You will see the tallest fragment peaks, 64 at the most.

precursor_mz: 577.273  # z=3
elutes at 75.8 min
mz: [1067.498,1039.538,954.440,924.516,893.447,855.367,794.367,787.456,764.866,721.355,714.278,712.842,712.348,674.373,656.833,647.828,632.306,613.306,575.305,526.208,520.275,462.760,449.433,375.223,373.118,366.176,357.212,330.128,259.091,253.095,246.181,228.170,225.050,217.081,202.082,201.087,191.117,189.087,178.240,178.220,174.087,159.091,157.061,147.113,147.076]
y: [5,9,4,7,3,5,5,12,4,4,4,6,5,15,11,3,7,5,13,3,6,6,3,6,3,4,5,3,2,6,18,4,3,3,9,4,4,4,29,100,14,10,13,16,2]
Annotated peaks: y2 246.181 | y1 147.113 | y6 674.373 | a2 174.087 | y5 575.305 | y7 787.456 | y11²⁺ 656.833 | Imm-W 159.091 | b2 202.082 | y9 1039.538 | y8 924.516 | y8²⁺ 462.760 | y9²⁺ 520.275 | internal-DH 253.095 | y3 375.223 | y12-NH3²⁺ 712.842 | y3-H2O 357.212 | y12-H2O²⁺ 712.348 | internal-SE-CO 189.087 | y13²⁺ 764.866 | y2-H2O 228.170 | internal-AE 201.087 | internal-DHL 366.176 | y12²⁺ 721.355 | y11-H2O²⁺ 647.828 | internal-SE 217.081 | internal-AEE 330.128 | internal-SWDH 526.208 | internal-EE 259.091
Interpretation: NSSESWDHLVAEEVK (confident)
Mods: none
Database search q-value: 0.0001
Stretches of unproven order: N1-S2, S5-W6, A11-E12

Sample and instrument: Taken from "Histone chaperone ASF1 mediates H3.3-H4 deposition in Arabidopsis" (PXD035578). The sample analysed here came from Arabidopsis thaliana. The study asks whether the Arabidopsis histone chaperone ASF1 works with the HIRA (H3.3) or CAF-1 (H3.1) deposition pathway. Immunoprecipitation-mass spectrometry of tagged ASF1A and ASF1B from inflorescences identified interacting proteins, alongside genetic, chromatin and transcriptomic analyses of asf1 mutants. Experimental condition: strain: Col-0; method: IP-MS, 140 min gradient, Orbitrap. Proteolytic enzyme: trypsin. MS2 fragmentation method: HCD.